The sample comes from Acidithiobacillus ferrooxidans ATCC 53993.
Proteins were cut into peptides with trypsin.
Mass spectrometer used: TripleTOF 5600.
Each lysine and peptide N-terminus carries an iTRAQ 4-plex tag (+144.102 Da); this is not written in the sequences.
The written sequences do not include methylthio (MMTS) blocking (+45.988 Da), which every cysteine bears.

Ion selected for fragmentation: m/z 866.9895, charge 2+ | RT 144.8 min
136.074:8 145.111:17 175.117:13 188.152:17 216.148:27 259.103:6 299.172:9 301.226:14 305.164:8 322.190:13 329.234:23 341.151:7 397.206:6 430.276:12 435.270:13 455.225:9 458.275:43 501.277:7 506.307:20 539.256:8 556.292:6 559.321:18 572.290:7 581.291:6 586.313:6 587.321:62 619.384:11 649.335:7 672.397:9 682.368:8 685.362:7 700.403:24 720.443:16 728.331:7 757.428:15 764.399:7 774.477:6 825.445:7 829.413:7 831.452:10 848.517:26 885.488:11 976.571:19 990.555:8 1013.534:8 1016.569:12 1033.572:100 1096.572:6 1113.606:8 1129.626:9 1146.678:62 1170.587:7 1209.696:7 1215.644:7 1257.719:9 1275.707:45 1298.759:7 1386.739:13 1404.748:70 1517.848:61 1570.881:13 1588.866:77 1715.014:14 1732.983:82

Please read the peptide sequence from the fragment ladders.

The 2+ precursor ion, m/z 866.9895, has neutral mass 1731.964 Da.

We read the y series from the C-terminus, starting from water plus a proton (19.018):
y1 175.117: +156.099 = R
y2 322.190: +147.073 = F
y3 435.270: +113.080 = L/I
y4 506.307: +71.037 = A
y5 619.384: +113.077 = L/I
y6 720.443: +101.059 = T
y8 976.571: +256.128 = maybe Q + Q
y10 1146.678: +170.107 = a gap, perhaps A + V, or G + L/I
y11 1275.707: +129.029 = E
y12 1404.748: +129.041 = E
y13 1517.848: +113.100 = L/I
From the final y ion to the whole peptide (MH+): 215.12 = A with the terminal +144.10

b ladder (N-terminus first), start = proton (1.007):
b1 216.148: +215.141 = A with the terminal +144.10
b2 329.234: +113.086 = L/I
b3 458.275: +129.041 = E
b4 587.321: +129.046 = E
b5 700.403: +113.082 = L/I
b6 757.428: +57.025 = G
b7 885.488: +128.060 = Q
b8 1013.534: +128.046 = Q

matched_peptide = AIEELGQQTLAIFR; calculated_mass = 1731.964 Da. The ladders do not distinguish L from I.

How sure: 99%
Fragment assignments:
cleaved tag	145.111
y1	175.117
a1	188.152
b1	216.148
int. LGQ	299.172
y2-NH3	305.164
y2	322.190
b2	329.234
a3	430.276
y3	435.270
b3	458.275
y4	506.307
a4	559.321
b4	587.321
y5	619.384
b5	700.403
y6	720.443
b6	757.428
b7	885.488
y8	976.571
b8	1013.534
y9-NH3	1016.569
y9	1033.572
b9-H2O	1096.572
y10-NH3	1129.626
y10	1146.678
y11-H2O	1257.719
y11	1275.707
y12-H2O	1386.739
y12	1404.748
y13	1517.848
p	1732.983